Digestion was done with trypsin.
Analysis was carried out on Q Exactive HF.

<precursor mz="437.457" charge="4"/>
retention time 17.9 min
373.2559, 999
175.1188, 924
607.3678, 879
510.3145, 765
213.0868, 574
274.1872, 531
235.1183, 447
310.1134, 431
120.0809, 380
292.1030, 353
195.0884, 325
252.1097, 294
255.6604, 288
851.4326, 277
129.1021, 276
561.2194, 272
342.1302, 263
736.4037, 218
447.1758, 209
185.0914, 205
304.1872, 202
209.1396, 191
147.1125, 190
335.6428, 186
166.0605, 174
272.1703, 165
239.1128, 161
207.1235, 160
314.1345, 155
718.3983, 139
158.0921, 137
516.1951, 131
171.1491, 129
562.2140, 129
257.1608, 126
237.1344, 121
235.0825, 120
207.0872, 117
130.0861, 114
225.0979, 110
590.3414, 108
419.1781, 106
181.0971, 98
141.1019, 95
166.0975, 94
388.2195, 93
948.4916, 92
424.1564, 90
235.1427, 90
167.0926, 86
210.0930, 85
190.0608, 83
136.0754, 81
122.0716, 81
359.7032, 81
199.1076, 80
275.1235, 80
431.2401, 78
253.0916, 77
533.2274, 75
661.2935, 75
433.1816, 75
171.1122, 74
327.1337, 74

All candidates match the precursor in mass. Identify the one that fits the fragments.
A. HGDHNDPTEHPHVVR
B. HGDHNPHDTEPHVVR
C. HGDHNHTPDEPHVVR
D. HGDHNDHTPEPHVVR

Answer: C
b and y ions matched to peaks: 11 for A, 12 for B, 14 for C and 12 for D.

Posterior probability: 99%
Explained peaks: y1-17 = 158.09, a2 = 167.09, internal-TP-28 = 171.11, y1 = 175.12, internal-TP-18 = 181.10, internal-PD-28 = 185.09, b2 = 195.09, internal-TP = 199.11, internal-PH-28 = 207.12, internal-HV-28 = 209.14, internal-PD = 213.09, internal-DH-28 = 225.10, internal-PH = 235.12, internal-HV = 237.13, internal-HT = 239.11, internal-HN = 252.11, internal-DH = 253.09, y4^2 = 255.66, y2-17 = 257.16, y2 = 274.19, b3-18 = 292.10, y5^2 = 304.19, b3 = 310.11, internal-TPD = 314.13, internal-PDE = 342.13, y6-18^2 = 359.70, y3 = 373.26, a4 = 419.18, internal-GDHN = 424.16, b4 = 447.18, y4 = 510.31, b5 = 561.22, b10-17^2 = 562.21, y5-17 = 590.34, y5 = 607.37, y6-18 = 718.40, y6 = 736.40, y7 = 851.43, y8 = 948.49